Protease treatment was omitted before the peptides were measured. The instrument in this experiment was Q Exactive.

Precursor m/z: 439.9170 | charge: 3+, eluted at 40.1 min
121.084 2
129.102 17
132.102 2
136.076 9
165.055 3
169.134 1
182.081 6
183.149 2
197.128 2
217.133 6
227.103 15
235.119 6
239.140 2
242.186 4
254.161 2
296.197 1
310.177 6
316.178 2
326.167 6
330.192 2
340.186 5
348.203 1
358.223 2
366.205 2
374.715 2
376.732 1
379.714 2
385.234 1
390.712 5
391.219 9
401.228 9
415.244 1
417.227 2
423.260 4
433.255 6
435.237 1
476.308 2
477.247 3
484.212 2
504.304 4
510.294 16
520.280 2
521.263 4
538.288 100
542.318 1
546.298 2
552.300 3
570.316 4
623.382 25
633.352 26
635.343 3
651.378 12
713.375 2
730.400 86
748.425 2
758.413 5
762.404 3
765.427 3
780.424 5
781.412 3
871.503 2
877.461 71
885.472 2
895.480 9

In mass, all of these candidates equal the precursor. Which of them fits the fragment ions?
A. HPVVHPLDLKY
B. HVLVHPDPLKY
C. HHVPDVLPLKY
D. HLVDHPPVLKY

Candidate A: HPVVHPLDLKY. In terms of matched b and y ions, the counts are 14 for A, 6 for B, 4 for C and 4 for D.

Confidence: 99%
Fragment ions: 136.076 immonium Y | 169.134 PV-CO internal | 182.081 y1 | 197.128 PV internal | 217.133 b4^2+ | 235.119 b2 | 242.186 LK internal | 296.197 PVV internal | 310.177 y2 | 316.178 b3-H2O | 348.203 HPL internal | 366.205 y6-NH3^2+ | 374.715 y6^2+ | 415.244 b4-H2O | 423.260 y3 | 433.255 b4 | 520.280 y4-H2O | 521.263 y4-NH3 | 538.288 y4 | 542.318 y9^2+ | 552.300 b5-H2O | 570.316 b5 | 633.352 y5-H2O | 651.378 y5 | 748.425 y6 | 877.461 b8-H2O | 885.472 y7 | 895.480 b8